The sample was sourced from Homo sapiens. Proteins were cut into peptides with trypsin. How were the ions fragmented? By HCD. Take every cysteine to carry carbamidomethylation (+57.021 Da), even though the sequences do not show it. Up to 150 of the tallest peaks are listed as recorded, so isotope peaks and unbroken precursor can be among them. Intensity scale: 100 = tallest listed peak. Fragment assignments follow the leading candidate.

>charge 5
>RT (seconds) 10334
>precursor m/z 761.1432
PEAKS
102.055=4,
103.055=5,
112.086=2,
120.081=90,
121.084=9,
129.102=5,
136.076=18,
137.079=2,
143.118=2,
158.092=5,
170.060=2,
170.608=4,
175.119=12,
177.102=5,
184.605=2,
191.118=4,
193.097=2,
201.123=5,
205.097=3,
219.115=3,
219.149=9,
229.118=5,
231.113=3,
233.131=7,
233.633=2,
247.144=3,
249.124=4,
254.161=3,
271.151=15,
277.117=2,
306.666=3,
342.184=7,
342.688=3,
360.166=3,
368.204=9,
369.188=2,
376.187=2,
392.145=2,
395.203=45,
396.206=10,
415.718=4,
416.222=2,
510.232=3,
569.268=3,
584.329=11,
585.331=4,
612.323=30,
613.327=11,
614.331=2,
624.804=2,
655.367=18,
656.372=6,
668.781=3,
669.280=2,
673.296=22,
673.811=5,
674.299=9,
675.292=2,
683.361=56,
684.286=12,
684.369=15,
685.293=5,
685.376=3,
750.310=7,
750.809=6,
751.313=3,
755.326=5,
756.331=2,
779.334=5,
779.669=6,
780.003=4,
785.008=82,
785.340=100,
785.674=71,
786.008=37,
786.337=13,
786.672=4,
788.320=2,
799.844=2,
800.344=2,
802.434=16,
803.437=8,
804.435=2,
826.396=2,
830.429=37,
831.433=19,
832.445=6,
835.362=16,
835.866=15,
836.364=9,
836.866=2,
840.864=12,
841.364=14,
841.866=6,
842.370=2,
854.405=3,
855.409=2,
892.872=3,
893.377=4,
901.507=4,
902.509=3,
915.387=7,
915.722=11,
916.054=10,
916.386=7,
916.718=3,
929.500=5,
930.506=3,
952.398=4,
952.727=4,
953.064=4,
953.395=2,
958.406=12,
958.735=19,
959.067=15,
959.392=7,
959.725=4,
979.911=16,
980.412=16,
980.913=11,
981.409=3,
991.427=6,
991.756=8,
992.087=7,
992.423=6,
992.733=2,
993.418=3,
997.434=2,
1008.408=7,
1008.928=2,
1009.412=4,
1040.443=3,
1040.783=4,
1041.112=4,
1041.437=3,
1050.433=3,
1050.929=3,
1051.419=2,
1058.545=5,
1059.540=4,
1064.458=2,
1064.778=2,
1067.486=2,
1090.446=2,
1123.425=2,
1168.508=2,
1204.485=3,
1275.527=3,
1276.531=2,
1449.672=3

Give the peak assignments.
Imm-E (102.06) | Imm-R-NH3 (112.09) | Imm-F (120.08) | Imm-F M+1 (121.08) | Imm-Y (136.08) | Imm-Y M+1 (137.08) | y1-NH3 (158.09) | y1 (175.12) | b4^2+ (184.61) | VE-CO internal (201.12) | FV-CO internal (219.15) | VE internal (229.12) | b5^2+ (233.13) | b5^2+ M+1 (233.63) | FV internal (247.14) | EF-CO internal (249.12) | PR internal (254.16) | b3 (271.15) | EF internal (277.12) | b6^2+ (306.67) | b7^2+ (342.18) | b7^2+ M+1 (342.69) | b4 (368.20) | DPR internal (369.19) | FVE internal (376.19) | FED internal (392.15) | y3 (395.20) | y3 M+1 (396.21) | b8^2+ (415.72) | b8^2+ M+1 (416.22) | y4 (510.23) | PRDAE internal (569.27) | a6 (584.33) | a6 M+1 (585.33) | b6 (612.32) | b6 M+1 (613.33) | b6 M+2 (614.33) | a7 (655.37) | a7 M+1 (656.37) | y11^2+ (668.78) | y11^2+ M+1 (669.28) | y5 (673.30) | y5 M+1 (674.30) | b7 (683.36) | b7 M+1 (684.37) | b7 M+2 (685.38) | y12^2+ (750.31) | y12^2+ M+1 (750.81) | y12^2+ M+2 (751.31) | y20^3+ (785.01) | y20^3+ M+1 (785.34) | y20^3+ M+2 (785.67) | y20^3+ M+3 (786.01) | y6 (788.32) | y13^2+ (799.84) | y13^2+ M+1 (800.34) | a8 (802.43) | a8 M+1 (803.44) | a8 M+2 (804.44) | b8 (830.43) | b8 M+1 (831.43) | y14^2+ (835.36) | y14^2+ M+1 (835.87) | y14^2+ M+2 (836.36) | y14^2+ M+3 (836.87) | y15^2+ (892.87) | y15^2+ M+1 (893.38) | a9 (901.51) | a9 M+1 (902.51) | y23^3+ (915.39) | y23^3+ M+1 (915.72) | y23^3+ M+2 (916.05) | y23^3+ M+3 (916.39) | b9 (929.50) | b9 M+1 (930.51) | y24^3+ (958.41) | y24^3+ M+1 (958.74) | y24^3+ M+2 (959.07) | y25^3+ (991.43) | y25^3+ M+1 (991.76) | y25^3+ M+2 (992.09) | y25^3+ M+3 (992.42) | y8 (1008.41) | y8 M+1 (1009.41) | y26^3+ (1040.44) | y26^3+ M+1 (1040.78) | y26^3+ M+2 (1041.11) | y26^3+ M+3 (1041.44) | y18^2+ (1050.43) | y18^2+ M+1 (1050.93) | b10 (1058.55) | b10 M+1 (1059.54) | y9 (1123.43) | b13 (1449.67)

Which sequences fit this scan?
RGGPPFAFVEFEDPRDAEDAVYGRDGYDYDGYR [very strong]

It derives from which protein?
Serine/arginine-rich splicing factor 1 (SRSF1, Q07955), residues 51 to 83.

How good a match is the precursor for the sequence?
A theoretical m/z of 761.1426 puts the error at +0.7 ppm.